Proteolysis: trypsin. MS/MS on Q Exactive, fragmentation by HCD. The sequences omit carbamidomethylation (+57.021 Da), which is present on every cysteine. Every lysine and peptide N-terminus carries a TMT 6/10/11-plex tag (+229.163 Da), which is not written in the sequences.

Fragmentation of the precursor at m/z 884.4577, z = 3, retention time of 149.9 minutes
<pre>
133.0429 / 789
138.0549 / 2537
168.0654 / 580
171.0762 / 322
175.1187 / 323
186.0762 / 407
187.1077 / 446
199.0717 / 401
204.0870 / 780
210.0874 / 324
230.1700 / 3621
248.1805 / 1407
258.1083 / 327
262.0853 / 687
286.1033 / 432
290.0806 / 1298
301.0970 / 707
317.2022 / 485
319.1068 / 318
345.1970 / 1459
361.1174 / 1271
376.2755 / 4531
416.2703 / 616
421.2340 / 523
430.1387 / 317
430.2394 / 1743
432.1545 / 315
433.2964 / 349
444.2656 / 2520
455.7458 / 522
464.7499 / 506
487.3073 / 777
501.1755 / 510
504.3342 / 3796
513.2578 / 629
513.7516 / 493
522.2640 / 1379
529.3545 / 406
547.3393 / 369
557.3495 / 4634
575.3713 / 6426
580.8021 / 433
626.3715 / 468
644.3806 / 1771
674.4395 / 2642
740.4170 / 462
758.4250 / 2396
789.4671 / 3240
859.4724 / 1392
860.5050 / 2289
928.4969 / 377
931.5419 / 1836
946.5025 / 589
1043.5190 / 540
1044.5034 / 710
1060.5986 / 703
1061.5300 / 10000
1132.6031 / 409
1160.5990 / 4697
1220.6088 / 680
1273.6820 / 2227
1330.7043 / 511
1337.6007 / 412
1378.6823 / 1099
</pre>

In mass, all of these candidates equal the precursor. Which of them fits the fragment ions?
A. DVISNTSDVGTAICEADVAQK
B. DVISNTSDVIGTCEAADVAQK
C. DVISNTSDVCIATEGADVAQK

Best fit: B
How many b and y ions match? 15 for A, 20 for B and 15 for C.

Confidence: secure, 99%
Fragment matches: y1 = 376.2755, y2 = 504.3342, y3 = 575.3713, y4 = 674.4395, y5 = 789.4671, y6 = 860.5050, y7 = 931.5419, y9 = 1220.6088, y11 = 1378.6823, b1 = 345.1970, b2 = 444.2656, b3 = 557.3495, b4 = 644.3806, b5 = 758.4250, b6 = 859.4724, b7 = 946.5025, b8 = 1061.5300, b9 = 1160.5990, b10 = 1273.6820, b11 = 1330.7043, y2-NH3 = 487.3073, b4-H2O = 626.3715, b5-H2O = 740.4170, b7-H2O = 928.4969, b8-H2O = 1043.5190, b8-NH3 = 1044.5034, a1 = 317.2022, a2 = 416.2703, a3 = 529.3545, a9 = 1132.6031, int AAD = 258.1083, int TC = 262.0853, int CE = 290.0806, int GTC-H2O = 301.0970, int GTC = 319.1068, int CEA = 361.1174, int CEAA = 432.1545, imm C(cam) = 133.0429, intact tag = 230.1700